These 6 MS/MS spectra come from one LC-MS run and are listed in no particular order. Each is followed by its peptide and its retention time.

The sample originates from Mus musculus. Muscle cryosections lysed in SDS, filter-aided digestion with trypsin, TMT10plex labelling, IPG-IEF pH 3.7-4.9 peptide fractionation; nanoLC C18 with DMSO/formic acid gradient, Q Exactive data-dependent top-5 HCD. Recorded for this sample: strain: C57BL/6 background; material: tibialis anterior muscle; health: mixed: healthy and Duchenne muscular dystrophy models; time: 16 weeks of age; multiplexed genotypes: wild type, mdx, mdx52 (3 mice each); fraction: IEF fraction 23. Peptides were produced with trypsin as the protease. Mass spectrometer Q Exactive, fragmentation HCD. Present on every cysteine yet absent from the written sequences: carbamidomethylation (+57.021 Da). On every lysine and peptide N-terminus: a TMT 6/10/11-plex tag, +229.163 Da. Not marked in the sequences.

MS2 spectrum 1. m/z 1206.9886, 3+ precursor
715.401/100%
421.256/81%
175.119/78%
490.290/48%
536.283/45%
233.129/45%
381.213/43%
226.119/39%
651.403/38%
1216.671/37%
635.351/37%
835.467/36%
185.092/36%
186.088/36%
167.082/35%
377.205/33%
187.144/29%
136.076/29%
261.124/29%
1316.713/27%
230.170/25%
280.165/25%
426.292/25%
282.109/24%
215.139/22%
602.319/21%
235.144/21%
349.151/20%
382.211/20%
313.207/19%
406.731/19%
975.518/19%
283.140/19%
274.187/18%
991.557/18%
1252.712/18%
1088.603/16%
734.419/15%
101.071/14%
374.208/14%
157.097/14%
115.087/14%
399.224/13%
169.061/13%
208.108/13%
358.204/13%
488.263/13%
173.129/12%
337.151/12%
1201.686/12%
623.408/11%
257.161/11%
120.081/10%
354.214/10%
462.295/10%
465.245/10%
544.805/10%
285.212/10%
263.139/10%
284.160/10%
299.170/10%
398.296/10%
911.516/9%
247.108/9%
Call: M(ox)LPQPYLLDPSITLGQYVQPQGVTVVDFVR (99%)
Assigned peaks:
715.401/100% = b4+
421.256/81% = y3+
175.119/78% = y1+
490.290/48% = b2+
536.283/45% = y4+
233.129/45% = int PY-CO
381.213/43% = unassigned
226.119/39% = int PQ
651.403/38% = b4-CH4SO+
1216.671/37% = y11+
635.351/37% = y5+
835.467/36% = y7+
185.092/36% = int PS
186.088/36% = int GQ
167.082/35% = int PS-H2O
377.205/33% = b1+
187.144/29% = int IT-CO
136.076/29% = imm Y
261.124/29% = int PY
1316.713/27% = b9+
230.170/25% = tag ion
280.165/25% = unassigned
426.292/25% = b2-CH4SO+
282.109/24% = unassigned
215.139/22% = int IT
602.319/21% = int PYLLD
235.144/21% = int YV-CO
349.151/20% = int GQY
382.211/20% = int PQGV
313.207/19% = unassigned
406.731/19% = unassigned
975.518/19% = b6+
283.140/19% = int PQG
274.187/18% = y2+
991.557/18% = y9+
1252.712/18% = b9-CH4SO+
1088.603/16% = b7+
734.419/15% = y6+
101.071/14% = imm Q
374.208/14% = int PYL
157.097/14% = int GV
115.087/14% = unassigned
399.224/13% = int PSIT
169.061/13% = unassigned
208.108/13% = unassigned
358.204/13% = unassigned
488.263/13% = unassigned
173.129/12% = unassigned
337.151/12% = unassigned
1201.686/12% = b8+
623.408/11% = unassigned
257.161/11% = y2-NH3+
120.081/10% = imm F
354.214/10% = unassigned
462.295/10% = a2+
465.245/10% = unassigned
544.805/10% = unassigned
285.212/10% = unassigned
263.139/10% = int YV
284.160/10% = unassigned
299.170/10% = int LGQ
398.296/10% = unassigned
911.516/9% = b6-CH4SO+
247.108/9% = unassigned
Retention time: 61.2 min

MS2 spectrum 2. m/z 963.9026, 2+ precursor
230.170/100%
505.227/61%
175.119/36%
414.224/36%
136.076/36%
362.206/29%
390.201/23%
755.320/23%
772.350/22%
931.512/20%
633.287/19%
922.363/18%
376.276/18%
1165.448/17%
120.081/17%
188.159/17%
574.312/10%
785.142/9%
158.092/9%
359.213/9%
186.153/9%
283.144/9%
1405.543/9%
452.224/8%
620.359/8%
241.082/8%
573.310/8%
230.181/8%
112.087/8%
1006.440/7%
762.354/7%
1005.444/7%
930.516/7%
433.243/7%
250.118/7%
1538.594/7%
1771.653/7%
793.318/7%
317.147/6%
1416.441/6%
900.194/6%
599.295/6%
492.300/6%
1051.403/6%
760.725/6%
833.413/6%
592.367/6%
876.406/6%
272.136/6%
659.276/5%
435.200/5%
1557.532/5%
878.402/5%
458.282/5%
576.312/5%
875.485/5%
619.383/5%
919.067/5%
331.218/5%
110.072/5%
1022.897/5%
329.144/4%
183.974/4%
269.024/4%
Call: CDQCEENYFYNR (99%)
Assigned peaks:
230.170/100% = tag ion
505.227/61% = b2+
175.119/36% = y1+
414.224/36% = unassigned
136.076/36% = imm Y
362.206/29% = a1+
390.201/23% = b1+
755.320/23% = unassigned
772.350/22% = unassigned
931.512/20% = unassigned
633.287/19% = b3+
922.363/18% = b5+
376.276/18% = unassigned
1165.448/17% = b7+
120.081/17% = imm F
188.159/17% = unassigned
574.312/10% = unassigned
785.142/9% = unassigned
158.092/9% = y1-NH3+
359.213/9% = unassigned
186.153/9% = unassigned
283.144/9% = unassigned
1405.543/9% = y10-NH3+
452.224/8% = y3+
620.359/8% = unassigned
241.082/8% = unassigned
573.310/8% = unassigned
230.181/8% = unassigned
112.087/8% = imm R-NH3
1006.440/7% = y7+ isotope
762.354/7% = y5+
1005.444/7% = y7+
930.516/7% = unassigned
433.243/7% = unassigned
250.118/7% = unassigned
1538.594/7% = unassigned
1771.653/7% = unassigned
793.318/7% = b4+
317.147/6% = unassigned
1416.441/6% = unassigned
900.194/6% = unassigned
599.295/6% = y4+
492.300/6% = unassigned
1051.403/6% = b6+
760.725/6% = unassigned
833.413/6% = unassigned
592.367/6% = unassigned
876.406/6% = y6+
272.136/6% = y2-NH3+
659.276/5% = unassigned
435.200/5% = y3-NH3+
1557.532/5% = unassigned
878.402/5% = unassigned
458.282/5% = unassigned
576.312/5% = unassigned
875.485/5% = unassigned
619.383/5% = unassigned
919.067/5% = unassigned
331.218/5% = unassigned
110.072/5% = unassigned
1022.897/5% = unassigned
329.144/4% = unassigned
183.974/4% = unassigned
269.024/4% = unassigned
Retention time: 37.4 min

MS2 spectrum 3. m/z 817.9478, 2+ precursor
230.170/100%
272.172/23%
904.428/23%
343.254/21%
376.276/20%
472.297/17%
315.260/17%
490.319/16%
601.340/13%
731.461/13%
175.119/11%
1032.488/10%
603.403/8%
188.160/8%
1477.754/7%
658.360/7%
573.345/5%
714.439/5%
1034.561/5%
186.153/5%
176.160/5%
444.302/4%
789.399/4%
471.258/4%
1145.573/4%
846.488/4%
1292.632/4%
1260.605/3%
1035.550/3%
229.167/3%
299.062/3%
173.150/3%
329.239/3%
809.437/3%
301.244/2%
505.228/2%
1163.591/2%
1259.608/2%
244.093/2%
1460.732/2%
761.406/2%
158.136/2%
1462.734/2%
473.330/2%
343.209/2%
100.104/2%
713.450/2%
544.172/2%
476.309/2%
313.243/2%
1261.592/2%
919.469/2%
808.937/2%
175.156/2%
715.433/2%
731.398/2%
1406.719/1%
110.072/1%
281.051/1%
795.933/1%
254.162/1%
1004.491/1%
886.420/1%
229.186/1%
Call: IEEGMDQINK (99%)
Assigned peaks:
230.170/100% = tag ion
272.172/23% = unassigned
904.428/23% = b6+
343.254/21% = b1+
376.276/20% = y1+
472.297/17% = b2+
315.260/17% = a1+
490.319/16% = y2+
601.340/13% = b3+
731.461/13% = y4+
175.119/11% = unassigned
1032.488/10% = b7+
603.403/8% = y3+
188.160/8% = unassigned
1477.754/7% = unassigned
658.360/7% = b4+
573.345/5% = a3+
714.439/5% = y4-NH3+
1034.561/5% = unassigned
186.153/5% = unassigned
176.160/5% = unassigned
444.302/4% = a2+
789.399/4% = b5+
471.258/4% = unassigned
1145.573/4% = b8+
846.488/4% = y5+
1292.632/4% = y9+
1260.605/3% = b9+ isotope
1035.550/3% = unassigned
229.167/3% = unassigned
299.062/3% = unassigned
173.150/3% = unassigned
329.239/3% = unassigned
809.437/3% = precursor-NH3++
301.244/2% = unassigned
505.228/2% = unassigned
1163.591/2% = y8+
1259.608/2% = b9+
244.093/2% = int DQ
1460.732/2% = unassigned
761.406/2% = a5+
158.136/2% = unassigned
1462.734/2% = unassigned
473.330/2% = unassigned
343.209/2% = unassigned
100.104/2% = unassigned
713.450/2% = y4-H2O+
544.172/2% = unassigned
476.309/2% = unassigned
313.243/2% = unassigned
1261.592/2% = unassigned
919.469/2% = unassigned
808.937/2% = precursor-H2O++
175.156/2% = unassigned
715.433/2% = unassigned
731.398/2% = unassigned
1406.719/1% = unassigned
110.072/1% = unassigned
281.051/1% = unassigned
795.933/1% = unassigned
254.162/1% = unassigned
1004.491/1% = a7+
886.420/1% = b6-H2O+
229.186/1% = unassigned
Retention time: 43.1 min

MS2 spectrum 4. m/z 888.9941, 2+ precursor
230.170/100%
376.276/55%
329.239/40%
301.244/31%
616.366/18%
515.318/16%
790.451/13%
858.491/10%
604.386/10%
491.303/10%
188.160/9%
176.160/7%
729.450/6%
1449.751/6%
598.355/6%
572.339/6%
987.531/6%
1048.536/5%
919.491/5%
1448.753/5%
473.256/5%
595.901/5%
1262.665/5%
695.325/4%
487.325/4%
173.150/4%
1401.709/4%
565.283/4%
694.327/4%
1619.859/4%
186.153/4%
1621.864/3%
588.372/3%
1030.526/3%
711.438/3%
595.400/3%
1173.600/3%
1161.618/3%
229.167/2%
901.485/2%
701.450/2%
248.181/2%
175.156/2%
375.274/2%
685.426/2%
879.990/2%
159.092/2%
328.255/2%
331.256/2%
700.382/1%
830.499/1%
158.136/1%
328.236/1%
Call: VWTIEEGELDK (99%)
Assigned peaks:
230.170/100% = tag ion
376.276/55% = y1+
329.239/40% = b1+
301.244/31% = a1+
616.366/18% = b3+
515.318/16% = b2+
790.451/13% = y5+
858.491/10% = b5+
604.386/10% = y3+
491.303/10% = y2+
188.160/9% = unassigned
176.160/7% = unassigned
729.450/6% = b4+
1449.751/6% = y10+ isotope
598.355/6% = b3-H2O+
572.339/6% = unassigned
987.531/6% = b6+
1048.536/5% = y7+
919.491/5% = y6+
1448.753/5% = y10+
473.256/5% = unassigned
595.901/5% = unassigned
1262.665/5% = y9+
695.325/4% = unassigned
487.325/4% = a2+
173.150/4% = unassigned
1401.709/4% = b10+
565.283/4% = unassigned
694.327/4% = unassigned
1619.859/4% = unassigned
186.153/4% = unassigned
1621.864/3% = unassigned
588.372/3% = a3+
1030.526/3% = y7-H2O+
711.438/3% = b4-H2O+
595.400/3% = unassigned
1173.600/3% = b8+
1161.618/3% = y8+
229.167/2% = unassigned
901.485/2% = y6-H2O+
701.450/2% = a4+
248.181/2% = unassigned
175.156/2% = unassigned
375.274/2% = unassigned
685.426/2% = unassigned
879.990/2% = precursor-H2O++
159.092/2% = imm W
328.255/2% = unassigned
331.256/2% = unassigned
700.382/1% = unassigned
830.499/1% = a5+
158.136/1% = unassigned
328.236/1% = unassigned
Retention time: 52.8 min

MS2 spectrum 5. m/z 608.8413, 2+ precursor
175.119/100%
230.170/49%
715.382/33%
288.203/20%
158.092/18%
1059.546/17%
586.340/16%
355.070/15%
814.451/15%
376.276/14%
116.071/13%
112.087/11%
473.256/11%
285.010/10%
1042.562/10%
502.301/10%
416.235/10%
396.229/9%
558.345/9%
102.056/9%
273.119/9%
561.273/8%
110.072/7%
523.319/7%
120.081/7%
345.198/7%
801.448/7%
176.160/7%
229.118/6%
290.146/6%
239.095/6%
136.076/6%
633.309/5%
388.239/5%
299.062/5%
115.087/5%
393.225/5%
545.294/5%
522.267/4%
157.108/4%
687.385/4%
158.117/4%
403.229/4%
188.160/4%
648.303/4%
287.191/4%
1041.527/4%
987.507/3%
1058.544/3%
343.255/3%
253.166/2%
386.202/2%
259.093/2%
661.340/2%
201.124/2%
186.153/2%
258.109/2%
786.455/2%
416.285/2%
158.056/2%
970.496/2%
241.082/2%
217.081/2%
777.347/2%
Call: GEGIEVLDR (99%)
Assigned peaks:
175.119/100% = y1+
230.170/49% = tag ion
715.382/33% = b5+
288.203/20% = unassigned
158.092/18% = y1-NH3+
1059.546/17% = unassigned
586.340/16% = b4+
355.070/15% = unassigned
814.451/15% = b6+
376.276/14% = unassigned
116.071/13% = unassigned
112.087/11% = imm R-NH3
473.256/11% = b3+
285.010/10% = unassigned
1042.562/10% = b8+
502.301/10% = y4+
416.235/10% = b2+
396.229/9% = unassigned
558.345/9% = a4+
102.056/9% = imm E
273.119/9% = y2-NH3+
561.273/8% = unassigned
110.072/7% = unassigned
523.319/7% = unassigned
120.081/7% = unassigned
345.198/7% = unassigned
801.448/7% = y7+
176.160/7% = unassigned
229.118/6% = int EV
290.146/6% = y2+
239.095/6% = unassigned
136.076/6% = unassigned
633.309/5% = unassigned
388.239/5% = a2+
299.062/5% = unassigned
115.087/5% = unassigned
393.225/5% = unassigned
545.294/5% = unassigned
522.267/4% = unassigned
157.108/4% = y1-H2O+
687.385/4% = a5+
158.117/4% = unassigned
403.229/4% = y3+
188.160/4% = unassigned
648.303/4% = unassigned
287.191/4% = b1+
1041.527/4% = unassigned
987.507/3% = unassigned
1058.544/3% = unassigned
343.255/3% = unassigned
253.166/2% = unassigned
386.202/2% = y3-NH3+
259.093/2% = unassigned
661.340/2% = unassigned
201.124/2% = int EV-CO
186.153/2% = unassigned
258.109/2% = unassigned
786.455/2% = a6+
416.285/2% = unassigned
158.056/2% = unassigned
970.496/2% = unassigned
241.082/2% = unassigned
217.081/2% = unassigned
777.347/2% = unassigned
Further peaks fit a co-eluting peptide: DTDSEEEIREAFR (3+), giving 393.225 y3+, 522.267 y4+, 561.273 b3+, 648.303 b4+, 777.347 b5+
Retention time: 40.1 min

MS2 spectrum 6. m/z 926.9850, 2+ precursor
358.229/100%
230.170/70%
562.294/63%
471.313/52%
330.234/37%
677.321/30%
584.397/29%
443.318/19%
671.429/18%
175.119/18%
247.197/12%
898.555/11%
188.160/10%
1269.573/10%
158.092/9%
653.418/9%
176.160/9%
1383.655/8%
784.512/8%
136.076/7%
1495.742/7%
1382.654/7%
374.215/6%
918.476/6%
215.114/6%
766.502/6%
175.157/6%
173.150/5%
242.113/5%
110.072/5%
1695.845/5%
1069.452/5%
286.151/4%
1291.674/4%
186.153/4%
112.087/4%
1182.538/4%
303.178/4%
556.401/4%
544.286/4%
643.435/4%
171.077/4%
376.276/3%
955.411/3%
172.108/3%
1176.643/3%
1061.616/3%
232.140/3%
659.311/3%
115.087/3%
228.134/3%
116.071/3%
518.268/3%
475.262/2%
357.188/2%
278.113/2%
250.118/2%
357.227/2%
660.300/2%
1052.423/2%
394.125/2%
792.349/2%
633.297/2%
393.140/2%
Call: QILSLNYDDSTAAGR (99%)
Assigned peaks:
358.229/100% = b1+
230.170/70% = tag ion
562.294/63% = y6+
471.313/52% = b2+
330.234/37% = a1+
677.321/30% = y7+
584.397/29% = b3+
443.318/19% = a2+
671.429/18% = b4+
175.119/18% = y1+
247.197/12% = unassigned
898.555/11% = b6+
188.160/10% = unassigned
1269.573/10% = y12+
158.092/9% = y1-NH3+
653.418/9% = b4-H2O+
176.160/9% = unassigned
1383.655/8% = y13+ isotope
784.512/8% = b5+
136.076/7% = imm Y
1495.742/7% = y14+
1382.654/7% = y13+
374.215/6% = y4+
918.476/6% = precursor-NH3++
215.114/6% = y2-NH3+
766.502/6% = b5-H2O+
175.157/6% = unassigned
173.150/5% = unassigned
242.113/5% = unassigned
110.072/5% = unassigned
1695.845/5% = unassigned
1069.452/5% = y10+
286.151/4% = y3-NH3+
1291.674/4% = b9+
186.153/4% = unassigned
112.087/4% = imm R-NH3
1182.538/4% = y11+
303.178/4% = y3+
556.401/4% = a3+
544.286/4% = y6-H2O+
643.435/4% = a4+
171.077/4% = unassigned
376.276/3% = unassigned
955.411/3% = y9+
172.108/3% = unassigned
1176.643/3% = b8+
1061.616/3% = b7+
232.140/3% = y2+
659.311/3% = y7-H2O+
115.087/3% = unassigned
228.134/3% = int LN
116.071/3% = unassigned
518.268/3% = unassigned
475.262/2% = y5+
357.188/2% = y4-NH3+
278.113/2% = int NY
250.118/2% = int NY-CO
357.227/2% = unassigned
660.300/2% = y7-NH3+
1052.423/2% = y10-NH3+
394.125/2% = int YDD
792.349/2% = y8+
633.297/2% = unassigned
393.140/2% = int NYD
Retention time: 48.7 min